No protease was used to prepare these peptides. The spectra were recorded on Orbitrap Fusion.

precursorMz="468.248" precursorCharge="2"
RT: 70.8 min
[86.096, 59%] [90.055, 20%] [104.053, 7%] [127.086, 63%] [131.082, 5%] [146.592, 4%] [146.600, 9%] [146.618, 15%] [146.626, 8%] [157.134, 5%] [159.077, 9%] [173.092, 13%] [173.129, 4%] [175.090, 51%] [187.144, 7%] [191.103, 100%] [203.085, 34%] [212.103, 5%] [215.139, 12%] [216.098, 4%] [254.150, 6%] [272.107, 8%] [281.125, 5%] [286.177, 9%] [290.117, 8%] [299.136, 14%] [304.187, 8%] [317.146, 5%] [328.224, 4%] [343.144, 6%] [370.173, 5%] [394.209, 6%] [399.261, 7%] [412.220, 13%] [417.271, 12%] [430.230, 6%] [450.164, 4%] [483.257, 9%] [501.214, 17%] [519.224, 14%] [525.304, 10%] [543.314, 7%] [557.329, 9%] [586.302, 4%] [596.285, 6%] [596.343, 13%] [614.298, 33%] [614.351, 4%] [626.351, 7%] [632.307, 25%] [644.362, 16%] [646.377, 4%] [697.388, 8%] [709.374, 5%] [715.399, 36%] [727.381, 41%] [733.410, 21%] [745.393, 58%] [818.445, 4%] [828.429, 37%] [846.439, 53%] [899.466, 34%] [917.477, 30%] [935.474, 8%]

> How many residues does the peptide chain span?
10 residues long.

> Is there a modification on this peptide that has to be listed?
None.

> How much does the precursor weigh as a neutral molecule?
Subtract 1.00728 from the m/z and multiply the result by 2: 934.481 Da.

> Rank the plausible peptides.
{"AMSAGTLLTA": "confident"}

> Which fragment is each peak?
y(1): 90.06
y(2): 191.10
y(3): 304.19
y(4): 417.27
y(7): 646.38
y(8): 733.41
b(2): 203.09
b(3): 290.12
b(6): 519.22
b(7): 632.31
b(8): 745.39
b(9): 846.44
y(2)-H2O: 173.09
y(3)-H2O: 286.18
y(4)-H2O: 399.26
y(6)-H2O: 557.33
y(8)-H2O: 715.40
b(3)-H2O: 272.11
b(4)-H2O: 343.14
b(6)-H2O: 501.21
b(7)-H2O: 614.30
b(8)-H2O: 727.38
b(9)-H2O: 828.43
a(2): 175.09
a(9): 818.45
SA-CO internal: 131.08
SA internal: 159.08
TL-CO internal: 187.14
TL internal: 215.14
SAG internal: 216.10
SAGT internal: 317.15
TLL internal: 328.22
imm L/I: 86.10
imm M: 104.05

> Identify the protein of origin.
Myelin-associated neurite-outgrowth inhibitor (FAM168B, A1KXE4), residues 155 to 164.

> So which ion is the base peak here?
It is y(2) at m/z 191.103: the last 2 residues (TA), charge 1+.

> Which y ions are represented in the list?
y1, y2, y3, y4, y7 and y8.

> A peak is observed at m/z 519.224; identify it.
For m/z 519.224, the assignment is b(6): the first 6 residues (AMSAGT), charge 1+.